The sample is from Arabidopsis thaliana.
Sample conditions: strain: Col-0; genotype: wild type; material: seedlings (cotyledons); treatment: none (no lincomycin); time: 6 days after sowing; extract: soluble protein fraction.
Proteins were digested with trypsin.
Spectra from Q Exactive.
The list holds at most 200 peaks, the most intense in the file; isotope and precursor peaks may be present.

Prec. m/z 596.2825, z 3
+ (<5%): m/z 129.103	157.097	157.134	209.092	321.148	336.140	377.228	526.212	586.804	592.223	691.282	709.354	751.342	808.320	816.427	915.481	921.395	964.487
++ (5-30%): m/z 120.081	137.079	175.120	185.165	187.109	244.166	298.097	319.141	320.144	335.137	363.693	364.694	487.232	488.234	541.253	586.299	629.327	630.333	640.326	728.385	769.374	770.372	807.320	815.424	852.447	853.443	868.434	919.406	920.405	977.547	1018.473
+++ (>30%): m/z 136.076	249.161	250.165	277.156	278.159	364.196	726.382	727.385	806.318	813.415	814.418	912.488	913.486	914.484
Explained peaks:
244.166 y2 +PK
541.253 y4 +C(+57.02)H
640.326 y5 +V
769.374 y6 +E
868.434 y7 +V
592.223 b4
691.282 b5 +V
806.318 b6 +D
919.406 b7 +L
1018.473 b8 +V
129.103 y1-H2O
364.196 y3-NH3
751.342 y6-H2O
964.487 y8-NH3
813.415 y13-H2O²⁺
526.212 int(EVC(+57.02)H)
136.076 imm(Y)
137.079 imm(Y) iso1
770.372 y6 iso1
807.320 b6 iso1
808.320 b6 iso2
920.405 b7 iso1
Assignment: C(+39.99)RYEVDLVEVC(+57.02)HPK (moderate)
Precursor neutral mass: 1785.826 Da